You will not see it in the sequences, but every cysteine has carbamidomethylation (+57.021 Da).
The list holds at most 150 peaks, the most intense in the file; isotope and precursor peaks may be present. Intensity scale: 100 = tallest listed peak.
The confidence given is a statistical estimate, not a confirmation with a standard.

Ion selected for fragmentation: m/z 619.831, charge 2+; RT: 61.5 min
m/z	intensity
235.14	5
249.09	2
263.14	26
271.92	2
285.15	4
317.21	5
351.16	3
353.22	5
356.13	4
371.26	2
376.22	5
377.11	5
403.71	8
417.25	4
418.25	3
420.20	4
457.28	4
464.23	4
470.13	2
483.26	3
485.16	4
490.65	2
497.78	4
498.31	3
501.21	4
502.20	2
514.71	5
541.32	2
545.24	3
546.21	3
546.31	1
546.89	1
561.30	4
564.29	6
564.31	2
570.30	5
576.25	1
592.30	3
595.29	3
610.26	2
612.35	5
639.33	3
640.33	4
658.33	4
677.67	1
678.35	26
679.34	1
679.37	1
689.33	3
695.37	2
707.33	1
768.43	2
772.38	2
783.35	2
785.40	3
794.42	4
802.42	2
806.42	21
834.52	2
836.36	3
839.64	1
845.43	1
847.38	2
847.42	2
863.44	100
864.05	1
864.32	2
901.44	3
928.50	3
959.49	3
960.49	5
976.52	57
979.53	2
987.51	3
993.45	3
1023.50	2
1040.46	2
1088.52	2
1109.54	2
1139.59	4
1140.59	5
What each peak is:
ion	m/z
a2	235.14
b2	263.14
b3	376.22
y6(2+)	403.71
y3	417.25
y4-18	546.31
b5	561.30
y4	564.31
y9(2+)	570.30
b6-17	658.33
y5	678.35
y6	806.42
y7-18	845.43
y7	863.44
y8-17	959.49
y8	976.52
y9	1139.59
y9 M+1	1140.59
Likeliest peptide: VYLGQNFELR
Confidence: 99%
PTMs: none; Chemical formula: C57H87N15O16; Calculated mass: 1237.6455 Da; Explained intensity: 62%; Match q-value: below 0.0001

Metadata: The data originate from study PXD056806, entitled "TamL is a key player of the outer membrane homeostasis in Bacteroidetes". The biological source of the sample is Flavobacterium johnsoniae. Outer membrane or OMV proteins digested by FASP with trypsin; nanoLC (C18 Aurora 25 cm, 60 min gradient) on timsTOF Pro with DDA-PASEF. Sample conditions: medium: CYE medium. The sample was digested using trypsin. Acquisition instrument: timsTOF Pro.